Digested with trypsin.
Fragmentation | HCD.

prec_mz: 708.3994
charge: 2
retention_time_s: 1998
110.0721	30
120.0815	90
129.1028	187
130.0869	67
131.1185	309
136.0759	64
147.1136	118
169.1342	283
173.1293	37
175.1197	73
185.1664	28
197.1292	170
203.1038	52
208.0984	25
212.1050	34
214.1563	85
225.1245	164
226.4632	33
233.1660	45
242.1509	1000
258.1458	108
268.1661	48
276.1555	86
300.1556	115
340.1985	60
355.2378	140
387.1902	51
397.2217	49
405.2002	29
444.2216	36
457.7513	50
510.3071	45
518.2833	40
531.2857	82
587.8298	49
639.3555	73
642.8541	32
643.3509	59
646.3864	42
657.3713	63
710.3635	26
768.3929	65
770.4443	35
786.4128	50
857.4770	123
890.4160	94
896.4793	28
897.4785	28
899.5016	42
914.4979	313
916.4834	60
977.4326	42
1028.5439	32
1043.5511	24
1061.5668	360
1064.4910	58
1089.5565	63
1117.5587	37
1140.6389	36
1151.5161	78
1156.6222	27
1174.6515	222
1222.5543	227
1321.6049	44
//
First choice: LQIFGPNKLEEK
Reliability: 0.50
Runners-up: IQIFGPNKLEEK, 0.50
The sequence fits with Ile and with Leu.
Precursor neutral mass: 1414.784 Da
Fragment annotation for the leading candidate: 242.1509 (b(2)), 1061.5668 (y(9)), 914.4979 (y(8)), 1174.6515 (y(10)), 129.1028 (y(1)-H2O), 225.1245 (b(2)-NH3), 355.2378 (b(3)), 857.4770 (y(7)), 147.1136 (y(1)), 258.1458 (y(2)-H2O), 120.0815 (F immonium), 276.1555 (y(2)), 214.1563 (a(2)), 531.2857 (y(9)²⁺), 639.3555 (b(6)-NH3), 130.0869 (y(1)-NH3), 340.1985 (internal-PNK), 643.3509 (y(11)-NH3²⁺), 387.1902 (y(3)-H2O), 457.7513 (y(8)²⁺), 587.8298 (y(10)²⁺), 397.2217 (internal-GPNK), 518.2833 (y(4)), 1140.6389 (b(10)), 212.1050 (internal-PN), 642.8541 (y(11)-H2O²⁺), 405.2002 (y(3)), 897.4785 (y(8)-NH3), 896.4793 (y(8)-H2O), 1043.5511 (y(9)-H2O)